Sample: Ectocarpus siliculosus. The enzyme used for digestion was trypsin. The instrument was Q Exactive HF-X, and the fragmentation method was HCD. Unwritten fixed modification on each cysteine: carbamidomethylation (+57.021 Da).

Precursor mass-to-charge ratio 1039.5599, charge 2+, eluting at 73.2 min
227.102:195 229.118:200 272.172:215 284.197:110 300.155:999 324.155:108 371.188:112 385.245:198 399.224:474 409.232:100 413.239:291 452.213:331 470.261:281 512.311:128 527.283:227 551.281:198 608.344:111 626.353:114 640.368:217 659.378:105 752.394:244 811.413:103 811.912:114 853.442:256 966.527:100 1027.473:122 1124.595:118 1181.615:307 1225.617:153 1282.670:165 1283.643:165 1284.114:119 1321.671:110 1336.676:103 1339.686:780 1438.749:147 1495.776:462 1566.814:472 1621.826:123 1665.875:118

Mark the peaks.
229.118	b(2)
284.197	int ALV
300.155	b(3)
385.245	a(4)
399.224	int DALV
413.239	b(4)
512.311	b(5)
608.344	y(5)
640.368	b(7)
752.394	y(7)
853.442	y(8)
966.527	y(9)
1124.595	y(11)
1181.615	y(12)
1282.670	y(13)
1321.671	y(14)-H2O
1339.686	y(14)
1438.749	y(15)
1495.776	y(16)
1566.814	y(17)
1665.875	y(18)

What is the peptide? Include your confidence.
IDALVAGVGTGGTLTGSGQYLK [high]

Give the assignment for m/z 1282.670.
For m/z 1282.670, the assignment is y(13): the last 13 residues (TGGTLTGSGQYLK), charge 1+.

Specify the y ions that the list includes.
y5, y7, y8, y9, y11, y12, y13, y14, y15, y16, y17 and y18.